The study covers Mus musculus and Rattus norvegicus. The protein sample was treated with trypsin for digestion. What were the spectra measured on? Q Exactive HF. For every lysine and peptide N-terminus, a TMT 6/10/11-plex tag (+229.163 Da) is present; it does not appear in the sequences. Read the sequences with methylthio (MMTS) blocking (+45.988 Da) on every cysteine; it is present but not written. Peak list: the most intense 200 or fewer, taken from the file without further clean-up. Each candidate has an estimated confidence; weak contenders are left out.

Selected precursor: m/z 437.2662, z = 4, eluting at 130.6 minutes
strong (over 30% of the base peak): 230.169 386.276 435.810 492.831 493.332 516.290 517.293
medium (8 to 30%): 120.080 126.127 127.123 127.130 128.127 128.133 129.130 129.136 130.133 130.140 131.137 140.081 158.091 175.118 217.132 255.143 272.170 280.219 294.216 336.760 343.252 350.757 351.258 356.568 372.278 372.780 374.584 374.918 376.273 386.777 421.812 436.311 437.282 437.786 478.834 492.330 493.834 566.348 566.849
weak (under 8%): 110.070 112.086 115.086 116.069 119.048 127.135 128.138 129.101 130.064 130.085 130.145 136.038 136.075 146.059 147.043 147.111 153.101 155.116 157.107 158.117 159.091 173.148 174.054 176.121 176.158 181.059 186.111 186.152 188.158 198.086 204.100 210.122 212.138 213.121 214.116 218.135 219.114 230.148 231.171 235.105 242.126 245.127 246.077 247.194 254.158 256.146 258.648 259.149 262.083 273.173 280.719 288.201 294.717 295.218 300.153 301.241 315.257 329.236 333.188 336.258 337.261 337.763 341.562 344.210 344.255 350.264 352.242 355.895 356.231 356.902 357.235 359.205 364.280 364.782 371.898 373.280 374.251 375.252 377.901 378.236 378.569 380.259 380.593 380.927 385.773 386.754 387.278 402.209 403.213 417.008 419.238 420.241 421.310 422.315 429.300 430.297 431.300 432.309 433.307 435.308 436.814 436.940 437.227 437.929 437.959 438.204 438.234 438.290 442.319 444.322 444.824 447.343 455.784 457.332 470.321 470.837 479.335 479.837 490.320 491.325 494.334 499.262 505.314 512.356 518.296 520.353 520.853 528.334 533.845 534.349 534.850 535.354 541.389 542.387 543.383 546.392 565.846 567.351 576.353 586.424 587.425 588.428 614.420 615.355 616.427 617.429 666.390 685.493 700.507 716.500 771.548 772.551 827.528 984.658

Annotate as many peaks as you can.
175.118 -> y1 +R, 272.170 -> y2 +P, 419.238 -> y3 +F, 210.122 -> y3(2+), 516.290 -> y4 +P, 258.648 -> y4(2+), 615.355 -> y5 +V, 587.425 -> b1 +K, 294.216 -> b1(2+), 700.507 -> b2 +L, 350.757 -> b2(2+), 771.548 -> b3 +A, 386.276 -> b3(2+), 984.658 -> b5 +VN, 492.831 -> b5(2+), 566.348 -> b6(2+) +M(ox), 157.107 -> y1-H2O, 158.091 -> y1-NH3, 254.158 -> y2-H2O, 255.143 -> y2-NH3, 402.209 -> y3-NH3, 499.262 -> y4-NH3, 214.116 -> internal-VN, 217.132 -> internal-PF-CO, 245.127 -> internal-PF, 262.083 -> internal-NM(ox), 112.086 -> imm(R-NH3), 120.080 -> imm(F), 230.169 -> intact tag, 126.127 -> reporter ion, 127.123 -> reporter ion, 127.130 -> reporter ion, 127.135 -> reporter ion, 128.127 -> reporter ion, 128.133 -> reporter ion, 128.138 -> reporter ion, 129.130 -> reporter ion, 129.136 -> reporter ion, 130.133 -> reporter ion, 130.140 -> reporter ion, 130.145 -> reporter ion, 131.137 -> reporter ion, 176.121 -> y1 13C, 218.135 -> internal-PF-CO 13C, 231.171 -> intact tag 13C, 256.146 -> y2-NH3 13C, 259.149 -> y4(2+) 13C, 273.173 -> y2 13C, 294.717 -> b1(2+) 13C, 295.218 -> b1(2+) 13C2, 351.258 -> b2(2+) 13C, 386.777 -> b3(2+) 13C, 387.278 -> b3(2+) 13C2, 403.213 -> y3-NH3 13C, 420.241 -> y3 13C, 493.332 -> b5(2+) 13C, 493.834 -> b5(2+) 13C2, 494.334 -> b5(2+) 13C3, 517.293 -> y4 13C, 518.296 -> y4 13C2, 566.849 -> b6(2+) 13C, 567.351 -> b6(2+) 13C2, 588.428 -> b1 13C, 772.551 -> b3 13C

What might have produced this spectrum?
KLAVNM(ox)VPFPR, secure